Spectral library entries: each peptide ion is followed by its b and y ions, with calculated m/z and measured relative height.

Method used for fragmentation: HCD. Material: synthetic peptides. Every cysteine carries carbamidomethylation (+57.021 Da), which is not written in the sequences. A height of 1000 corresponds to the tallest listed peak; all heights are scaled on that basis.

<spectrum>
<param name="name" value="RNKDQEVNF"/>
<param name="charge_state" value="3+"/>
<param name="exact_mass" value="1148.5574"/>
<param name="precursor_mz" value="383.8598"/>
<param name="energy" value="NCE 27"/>
<mzs>166.086 257.640 271.151 321.670 386.191 399.246 435.725 492.746 514.273 642.332 771.374</mzs>
<intensities>1000 173 232 165 572 86 484 295 215 94 129</intensities>
<ann>"y1" "b4++" "b2" "b5++" "b6++" "b3" "b7++" "b8++" "b4" "b5" "b6"</ann>
</spectrum>

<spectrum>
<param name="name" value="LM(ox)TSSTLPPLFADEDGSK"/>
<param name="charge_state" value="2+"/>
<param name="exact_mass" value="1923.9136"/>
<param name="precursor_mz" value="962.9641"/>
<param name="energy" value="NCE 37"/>
<mzs>147.113 234.145 261.127 291.166 362.174 406.193 449.206 535.236 536.238 588.283 650.263 721.300 868.368 981.452 1078.505 1175.558 1288.642</mzs>
<intensities>82 32 312 151 128 126 64 164 21 23 167 199 250 62 286 1000 27</intensities>
<ann>"y1" "y2" "b2" "y3" "b3" "y4" "b4" "y5" "b5" "y11++" "y6" "y7" "y8" "y9" "y10" "y11" "y12"</ann>
</spectrum>

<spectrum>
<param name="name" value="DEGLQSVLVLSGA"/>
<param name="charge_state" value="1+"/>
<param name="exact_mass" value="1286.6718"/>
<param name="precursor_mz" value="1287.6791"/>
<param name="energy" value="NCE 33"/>
<mzs>147.076 234.108 245.077 302.098 347.193 415.182 543.241 559.345 630.273 729.341 842.425 941.494 1054.578</mzs>
<intensities>45 78 237 1000 117 687 490 41 415 536 674 280 40</intensities>
<ann>"y2" "y3" "b2" "b3" "y4" "b4" "b5" "y6" "b6" "b7" "b8" "b9" "b10"</ann>
</spectrum>

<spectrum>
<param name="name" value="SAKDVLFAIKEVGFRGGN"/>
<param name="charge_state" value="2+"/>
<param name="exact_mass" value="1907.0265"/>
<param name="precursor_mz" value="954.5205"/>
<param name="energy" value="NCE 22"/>
<mzs>133.061 402.198 501.267 607.295 614.351 706.363 753.925 761.419 832.456 835.406 875.486 888.494 963.501 1073.635 1076.585 1147.622 1294.690 1301.746 1407.774</mzs>
<intensities>126 148 153 360 186 249 186 248 339 327 194 1000 479 175 250 236 310 258 223</intensities>
<ann>"y1" "b4" "b5" "y6" "b6" "y7" "y14++" "b7" "b8" "y8" "y16++" "b17++" "y9" "b10" "y10" "y11" "y12" "b12" "y13"</ann>
</spectrum>

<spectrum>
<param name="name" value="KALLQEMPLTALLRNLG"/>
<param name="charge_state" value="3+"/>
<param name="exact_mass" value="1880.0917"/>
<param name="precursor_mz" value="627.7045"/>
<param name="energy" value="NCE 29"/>
<mzs>189.123 200.139 277.687 303.166 313.223 342.208 343.221 378.740 407.728 426.307 429.264 456.255 459.267 512.797 534.332 563.320 572.352 598.839 599.852 683.409 685.436 756.473 789.974 814.449 846.995 857.520 903.537 911.502 970.604 1024.586 1067.657 1125.634 1196.671 1198.698 1309.755</mzs>
<intensities>57 40 28 24 33 89 81 30 96 125 50 216 336 37 212 217 884 91 26 513 697 608 117 1000 484 770 23 14 105 227 197 56 116 21 20</intensities>
<ann>"y2" "b2" "b5++" "y3" "b3" "b6++" "y6++" "y7++" "b7++" "b4" "y8++" "b8++" "y4" "b9++" "y10++" "b10++" "y5" "b11++" "y11++" "b6" "y6" "y7" "b14++" "b7" "b15++" "y8" "b16++" "b8" "y9" "b9" "y10" "b10" "b11" "y11" "b12"</ann>
</spectrum>

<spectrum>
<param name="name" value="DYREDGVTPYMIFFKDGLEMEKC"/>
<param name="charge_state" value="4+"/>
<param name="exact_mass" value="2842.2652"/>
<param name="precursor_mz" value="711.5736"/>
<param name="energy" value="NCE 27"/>
<mzs>179.048 307.143 418.183 468.707 517.233 567.227 598.765 628.786 636.630 664.285 670.312 696.269 702.320 703.335 736.290 758.862 824.383 835.358 905.914 936.406 954.441 1004.964</mzs>
<intensities>400 152 93 446 85 80 83 157 1000 74 177 98 605 199 246 379 479 623 281 739 994 107</intensities>
<ann>"y1" "y2" "b7++" "b8++" "b9++" "y4" "b10++" "y10++" "y15+++" "b11++" "y16+++" "y5" "y11++" "y17+++" "b6" "y12++" "y13++" "b7" "y14++" "b8" "y15++" "y16++"</ann>
</spectrum>

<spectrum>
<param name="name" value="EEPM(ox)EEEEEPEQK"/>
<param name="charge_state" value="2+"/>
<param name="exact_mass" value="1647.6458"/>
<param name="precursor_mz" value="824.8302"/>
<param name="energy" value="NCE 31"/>
<mzs>147.113 259.092 275.171 404.214 501.267 503.181 630.309 632.223 647.261 695.788 759.352 761.266 888.395 890.308 1017.437 1019.351 1146.480 1293.515 1390.568</mzs>
<intensities>37 44 79 17 370 100 57 59 22 1000 59 54 117 121 109 11 147 34 28</intensities>
<ann>"y1" "b2" "y2" "y3" "y4" "b4" "y5" "b5" "y10++" "y11++" "y6" "b6" "y7" "b7" "y8" "b8" "y9" "y10" "y11"</ann>
</spectrum>

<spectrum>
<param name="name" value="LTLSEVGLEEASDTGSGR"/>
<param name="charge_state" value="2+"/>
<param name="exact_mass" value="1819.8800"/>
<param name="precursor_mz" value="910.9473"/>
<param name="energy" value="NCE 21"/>
<mzs>175.119 215.139 232.140 319.172 328.223 376.194 415.255 477.242 544.298 592.269 639.302 643.366 679.301 700.388 703.823 747.339 750.338 803.881 813.472 854.405 879.380 942.514 1008.423 1071.557 1121.507 1142.594 1178.528 1229.626 1277.597 1344.653 1406.639 1445.701 1493.671 1502.722 1589.754 1606.755</mzs>
<intensities>12 46 43 33 13 90 53 108 122 107 26 207 252 92 16 89 218 204 120 25 322 99 485 82 186 83 1000 28 350 40 109 34 134 11 15 32</intensities>
<ann>"y1" "b2" "y2" "y3" "b3" "y4" "b4" "y5" "b5" "y6" "y13++" "b6" "y7" "b7" "y14++" "y15++" "y8" "y16++" "b8" "y17++" "y9" "b9" "y10" "b10" "y11" "b11" "y12" "b12" "y13" "b13" "y14" "b14" "y15" "b15" "b16" "y16"</ann>
</spectrum>

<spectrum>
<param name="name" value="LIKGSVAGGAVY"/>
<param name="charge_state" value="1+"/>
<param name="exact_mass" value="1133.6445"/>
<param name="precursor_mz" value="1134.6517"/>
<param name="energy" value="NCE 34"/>
<mzs>227.175 281.150 355.270 412.292 499.324 537.267 598.392 669.429 726.451 783.472 854.509 908.484 953.578 1021.568</mzs>
<intensities>542 311 221 691 930 106 787 710 299 357 957 1000 612 138</intensities>
<ann>"b2" "y2" "b3" "b4" "b5" "y6" "b6" "b7" "b8" "b9" "b10" "y10" "b11" "y11"</ann>
</spectrum>